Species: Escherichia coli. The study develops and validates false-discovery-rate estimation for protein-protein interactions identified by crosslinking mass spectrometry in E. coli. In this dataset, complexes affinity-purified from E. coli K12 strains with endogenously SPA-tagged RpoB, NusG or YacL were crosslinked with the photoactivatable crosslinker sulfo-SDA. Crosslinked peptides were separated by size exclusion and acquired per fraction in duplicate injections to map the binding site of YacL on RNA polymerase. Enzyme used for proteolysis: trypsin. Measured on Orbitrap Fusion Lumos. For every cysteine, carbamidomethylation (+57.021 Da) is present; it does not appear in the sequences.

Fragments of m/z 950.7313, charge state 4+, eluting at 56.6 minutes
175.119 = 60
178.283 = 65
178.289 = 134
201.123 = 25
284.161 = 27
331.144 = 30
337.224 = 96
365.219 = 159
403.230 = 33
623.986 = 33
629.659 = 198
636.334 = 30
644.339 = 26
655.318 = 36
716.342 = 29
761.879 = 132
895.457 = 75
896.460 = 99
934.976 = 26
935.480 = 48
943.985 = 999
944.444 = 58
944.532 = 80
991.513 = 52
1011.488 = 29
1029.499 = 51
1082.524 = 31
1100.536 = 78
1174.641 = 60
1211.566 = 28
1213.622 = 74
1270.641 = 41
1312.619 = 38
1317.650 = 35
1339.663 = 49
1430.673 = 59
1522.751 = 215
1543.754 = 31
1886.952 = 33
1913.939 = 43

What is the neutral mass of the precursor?
3798.896 Da = 4 × (m/z − 1.00728).

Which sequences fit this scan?
VTTFGESHGLALGCIVDGVPPGIPLTEADLQHDLDR
Chance of being right: 99%

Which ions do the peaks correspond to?
175.119: y1
403.230: y3
655.318: y5
896.460: y7
1011.488: y8
1082.524: y9
1211.566: y10
1312.619: y11
1522.751: y13
761.879: y13++
895.457: y16++
1886.952: y17
943.985: y17++
629.659: y17+++
201.123: b2
1029.499: b10
1100.536: b11
1213.622: b12
1270.641: b13
1430.673: b14
1543.754: b15
1913.939: b19
934.976: y17-H2O++
935.480: y17-NH3++
284.161: b3-H2O
331.144: internal-LGC
365.219: internal-PPGI

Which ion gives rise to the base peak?
The identity of the m/z 943.985 peak is y17++: the last 17 residues (PPGIPLTEADLQHDLDR), charge 2+.

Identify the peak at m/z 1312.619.
It is y11 at m/z 1312.619: the last 11 residues (TEADLQHDLDR), charge 1+.

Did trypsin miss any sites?
None present.